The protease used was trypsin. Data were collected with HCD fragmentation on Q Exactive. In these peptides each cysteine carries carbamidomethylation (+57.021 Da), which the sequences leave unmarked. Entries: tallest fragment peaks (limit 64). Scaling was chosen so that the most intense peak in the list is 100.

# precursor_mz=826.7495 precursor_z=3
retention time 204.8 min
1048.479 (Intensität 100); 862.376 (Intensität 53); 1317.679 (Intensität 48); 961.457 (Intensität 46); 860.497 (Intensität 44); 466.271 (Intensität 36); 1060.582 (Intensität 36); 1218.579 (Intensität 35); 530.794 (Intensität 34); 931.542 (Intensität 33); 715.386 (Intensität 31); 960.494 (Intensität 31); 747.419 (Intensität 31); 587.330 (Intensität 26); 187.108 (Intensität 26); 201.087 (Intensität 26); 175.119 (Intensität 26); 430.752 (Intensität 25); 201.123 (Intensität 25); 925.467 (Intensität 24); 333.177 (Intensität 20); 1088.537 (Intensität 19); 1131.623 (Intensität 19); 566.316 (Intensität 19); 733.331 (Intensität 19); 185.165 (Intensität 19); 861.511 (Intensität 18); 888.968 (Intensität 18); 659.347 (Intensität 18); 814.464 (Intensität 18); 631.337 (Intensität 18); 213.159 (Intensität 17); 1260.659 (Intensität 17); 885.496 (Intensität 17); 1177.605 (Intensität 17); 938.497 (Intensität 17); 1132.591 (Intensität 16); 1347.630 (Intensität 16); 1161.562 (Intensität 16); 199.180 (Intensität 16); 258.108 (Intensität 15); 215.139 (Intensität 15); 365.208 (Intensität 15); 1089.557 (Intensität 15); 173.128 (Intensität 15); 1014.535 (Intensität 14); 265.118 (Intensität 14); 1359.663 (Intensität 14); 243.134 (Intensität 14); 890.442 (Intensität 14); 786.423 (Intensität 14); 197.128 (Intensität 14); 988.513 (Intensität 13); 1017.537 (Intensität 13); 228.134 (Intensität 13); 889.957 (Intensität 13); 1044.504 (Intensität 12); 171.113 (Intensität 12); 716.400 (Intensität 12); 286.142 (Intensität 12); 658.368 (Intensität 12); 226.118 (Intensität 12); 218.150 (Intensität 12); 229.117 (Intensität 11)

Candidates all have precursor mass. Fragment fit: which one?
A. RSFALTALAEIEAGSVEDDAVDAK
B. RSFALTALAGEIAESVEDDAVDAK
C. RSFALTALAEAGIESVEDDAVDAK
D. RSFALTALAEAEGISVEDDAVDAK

D (RSFALTALAEAEGISVEDDAVDAK). Per candidate, the matched b and y ions number 16 for A, 13 for B, 18 for C and 22 for D.

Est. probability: 0.99
Marked peaks: 218.150 y2, 333.177 y3, 733.331 y7, 862.376 y8, 961.457 y9, 1048.479 y10, 1161.562 y11, 1218.579 y12, 1347.630 y13, 1044.504 y21 2+, 747.419 b7, 860.497 b8, 430.752 b8 2+, 931.542 b9, 466.271 b9 2+, 1060.582 b10, 530.794 b10 2+, 1131.623 b11, 566.316 b11 2+, 1260.659 b12, 1317.679 b13, 659.347 b13 2+, 201.123 y2-NH3, 658.368 b6-H2O, 365.208 b7-H2O 2+, 171.113 int GI, 187.108 int SV, 197.128 int LT-H2O, 201.087 int AE, 215.139 int LT, 229.117 int VE, 258.108 int AEG